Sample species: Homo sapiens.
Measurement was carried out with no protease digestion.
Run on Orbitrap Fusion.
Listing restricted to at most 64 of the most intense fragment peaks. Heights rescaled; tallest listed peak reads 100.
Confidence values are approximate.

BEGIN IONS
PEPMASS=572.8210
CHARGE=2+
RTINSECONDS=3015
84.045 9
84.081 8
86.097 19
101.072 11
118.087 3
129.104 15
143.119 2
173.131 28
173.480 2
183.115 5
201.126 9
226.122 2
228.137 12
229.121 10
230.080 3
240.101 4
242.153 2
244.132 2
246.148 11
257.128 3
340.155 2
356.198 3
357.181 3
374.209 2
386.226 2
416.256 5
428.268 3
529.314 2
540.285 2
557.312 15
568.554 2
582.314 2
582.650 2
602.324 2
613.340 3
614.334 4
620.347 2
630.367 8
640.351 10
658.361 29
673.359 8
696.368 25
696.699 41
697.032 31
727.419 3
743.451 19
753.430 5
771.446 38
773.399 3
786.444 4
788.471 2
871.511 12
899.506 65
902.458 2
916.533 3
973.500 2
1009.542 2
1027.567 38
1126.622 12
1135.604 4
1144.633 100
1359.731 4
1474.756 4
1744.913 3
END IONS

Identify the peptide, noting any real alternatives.
RLSAETLQQV
Conf.: confident
Lower-ranked matches: none

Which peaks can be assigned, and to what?
- 899.506: b8
- 771.446: b7
- 1027.567: b9
- 658.361: b6
- 743.451: a7
- 86.097: immonium L/I
- 557.312: b5
- 871.511: a8
- 228.137: y2-H2O
- 101.072: immonium Q
- 246.148: y2
- 640.351: b6-H2O
- 229.121: y2-NH3
- 84.045: immonium E-H2O
- 630.367: a6
- 753.430: b7-H2O
- 118.087: y1
- 357.181: y3-NH3
- 356.198: y3-H2O
- 428.268: b4
- 529.314: a5
- 374.209: y3
- 386.226: b7 2+
- 540.285: b5-NH3

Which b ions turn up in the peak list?
b4, b5, b6, b7, b8 and b9.

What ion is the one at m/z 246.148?
mz=246.148; ion=y2; description=the last 2 residues (QV), charge 1+

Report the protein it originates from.
Pseudouridylate synthase 1 homolog (PUS1, Q9Y606), residues 223 to 232.